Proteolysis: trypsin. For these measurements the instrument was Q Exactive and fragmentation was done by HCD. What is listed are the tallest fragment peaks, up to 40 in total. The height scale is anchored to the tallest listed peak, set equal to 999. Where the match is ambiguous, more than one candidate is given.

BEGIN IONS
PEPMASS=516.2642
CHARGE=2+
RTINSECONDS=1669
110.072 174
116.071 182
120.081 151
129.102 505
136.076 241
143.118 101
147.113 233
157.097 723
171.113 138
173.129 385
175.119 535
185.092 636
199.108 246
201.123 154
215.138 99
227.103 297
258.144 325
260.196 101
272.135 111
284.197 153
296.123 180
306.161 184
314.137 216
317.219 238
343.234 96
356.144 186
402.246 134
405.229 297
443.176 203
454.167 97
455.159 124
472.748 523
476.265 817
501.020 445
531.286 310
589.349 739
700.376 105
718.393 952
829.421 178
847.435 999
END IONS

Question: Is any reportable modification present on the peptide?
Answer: The answer is no.

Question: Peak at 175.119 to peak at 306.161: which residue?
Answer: A gap of 131.042 fits methionine (M), residue mass 131.040.

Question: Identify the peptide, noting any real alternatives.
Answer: SPEELAVMR (confident)

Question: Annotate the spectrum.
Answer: 847.435 = y7; 718.393 = y6; 476.265 = y4; 589.349 = y5; 157.097 = a2; 185.092 = b2; 175.119 = y1; 472.748 = y8^2+; 227.103 = int. PE; 405.229 = y3; 199.108 = int. PE-CO; 314.137 = b3; 443.176 = b4; 356.144 = int. PEE; 306.161 = y2; 296.123 = b3-H2O; 829.421 = y7-H2O; 284.197 = int. LAV; 171.113 = int. AV; 700.376 = y6-H2O; 143.118 = int. AV-CO

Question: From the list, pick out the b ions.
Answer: b2, b3 and b4.